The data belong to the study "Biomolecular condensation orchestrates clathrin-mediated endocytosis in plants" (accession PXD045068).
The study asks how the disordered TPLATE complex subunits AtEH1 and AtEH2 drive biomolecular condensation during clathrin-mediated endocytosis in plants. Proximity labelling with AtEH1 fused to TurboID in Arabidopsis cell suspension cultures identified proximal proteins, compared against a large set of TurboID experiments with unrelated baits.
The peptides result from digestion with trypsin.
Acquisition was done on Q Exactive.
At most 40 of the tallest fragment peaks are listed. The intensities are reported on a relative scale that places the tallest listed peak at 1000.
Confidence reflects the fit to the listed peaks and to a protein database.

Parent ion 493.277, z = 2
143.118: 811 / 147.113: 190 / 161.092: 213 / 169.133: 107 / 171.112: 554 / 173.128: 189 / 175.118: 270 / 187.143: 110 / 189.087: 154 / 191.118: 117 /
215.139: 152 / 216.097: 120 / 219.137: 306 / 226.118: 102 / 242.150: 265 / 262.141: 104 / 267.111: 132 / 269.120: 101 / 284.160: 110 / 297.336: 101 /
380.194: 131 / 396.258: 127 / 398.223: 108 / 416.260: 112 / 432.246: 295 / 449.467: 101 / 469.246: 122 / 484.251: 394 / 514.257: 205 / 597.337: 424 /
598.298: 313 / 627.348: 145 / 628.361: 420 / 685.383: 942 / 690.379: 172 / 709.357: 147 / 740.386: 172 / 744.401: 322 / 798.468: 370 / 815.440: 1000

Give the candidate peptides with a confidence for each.
GLAFLHEAK (confident)

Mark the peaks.
- 143.118: a2
- 147.113: y1
- 171.112: b2
- 242.150: b3
- 380.194: int. LHE
- 484.251: y4
- 597.337: y5
- 744.401: y6
- 815.440: y7

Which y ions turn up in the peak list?
y1, y4, y5, y6 and y7.

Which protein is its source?
Probable serine/threonine-protein kinase PBL16 (PBL16, Q9FM85), residues 194 to 202; number of other genes with the same peptide: 1.

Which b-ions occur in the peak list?
b2 and b3.

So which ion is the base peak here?
The peak at m/z 815.440 is assigned to y7, which represents the last 7 residues (AFLHEAK), charge 1+.